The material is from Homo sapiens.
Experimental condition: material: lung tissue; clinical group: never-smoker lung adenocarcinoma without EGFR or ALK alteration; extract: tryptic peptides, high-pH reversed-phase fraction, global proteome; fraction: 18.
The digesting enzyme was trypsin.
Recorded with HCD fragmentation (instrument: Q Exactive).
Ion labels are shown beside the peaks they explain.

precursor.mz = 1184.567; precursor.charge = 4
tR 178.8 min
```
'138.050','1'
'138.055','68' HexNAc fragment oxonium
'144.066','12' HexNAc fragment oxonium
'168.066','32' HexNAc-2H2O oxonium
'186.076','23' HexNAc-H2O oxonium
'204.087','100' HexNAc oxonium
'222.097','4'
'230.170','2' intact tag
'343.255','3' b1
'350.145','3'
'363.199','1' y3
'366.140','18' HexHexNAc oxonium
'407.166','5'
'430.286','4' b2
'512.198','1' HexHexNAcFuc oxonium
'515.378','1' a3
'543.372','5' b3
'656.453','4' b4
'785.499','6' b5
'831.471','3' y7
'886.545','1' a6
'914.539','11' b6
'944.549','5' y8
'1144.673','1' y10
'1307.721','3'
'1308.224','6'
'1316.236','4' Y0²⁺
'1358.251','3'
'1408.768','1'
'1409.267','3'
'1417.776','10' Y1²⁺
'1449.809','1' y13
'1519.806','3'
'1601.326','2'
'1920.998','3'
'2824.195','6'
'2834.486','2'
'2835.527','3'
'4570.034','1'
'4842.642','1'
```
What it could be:
* (+229.16)-LSLLEEPGNGTFTVILNQLTSR with an N-glycan of about 2102 Da, composition not settled, taking the precursor as the M+2 isotope peak (good)